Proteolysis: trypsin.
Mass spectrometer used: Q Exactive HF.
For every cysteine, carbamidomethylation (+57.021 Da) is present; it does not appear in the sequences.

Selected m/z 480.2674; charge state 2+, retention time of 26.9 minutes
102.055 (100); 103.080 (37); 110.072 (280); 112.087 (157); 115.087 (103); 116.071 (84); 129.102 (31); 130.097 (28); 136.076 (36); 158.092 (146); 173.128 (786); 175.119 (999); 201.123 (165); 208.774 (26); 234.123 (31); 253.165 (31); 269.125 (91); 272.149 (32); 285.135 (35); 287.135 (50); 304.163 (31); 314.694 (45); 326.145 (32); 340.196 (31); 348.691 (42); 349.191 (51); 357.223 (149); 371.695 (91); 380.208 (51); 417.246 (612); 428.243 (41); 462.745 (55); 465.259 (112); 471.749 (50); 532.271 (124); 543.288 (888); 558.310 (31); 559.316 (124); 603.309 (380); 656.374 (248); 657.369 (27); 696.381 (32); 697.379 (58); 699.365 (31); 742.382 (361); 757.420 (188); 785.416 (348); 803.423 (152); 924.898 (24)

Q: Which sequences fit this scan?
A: SLRADIER
Probability: 99%

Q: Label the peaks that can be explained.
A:
102.055 E immonium
112.087 R-NH3 immonium
158.092 y1-NH3
173.128 a2
175.119 y1
201.123 b2
272.149 b5++
287.135 y2-NH3
304.163 y2
340.196 b3-NH3
357.223 b3
371.695 y6-NH3++
380.208 y6++
417.246 y3
428.243 y7-NH3++
471.749 precursor-NH3++
532.271 y4
543.288 b5
603.309 y5
656.374 b6
742.382 y6-NH3
757.420 a7
785.416 b7

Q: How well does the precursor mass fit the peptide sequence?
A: Error +0.7 ppm vs. calculated m/z 480.2671.

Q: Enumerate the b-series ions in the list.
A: b2, b3, b5, b6 and b7.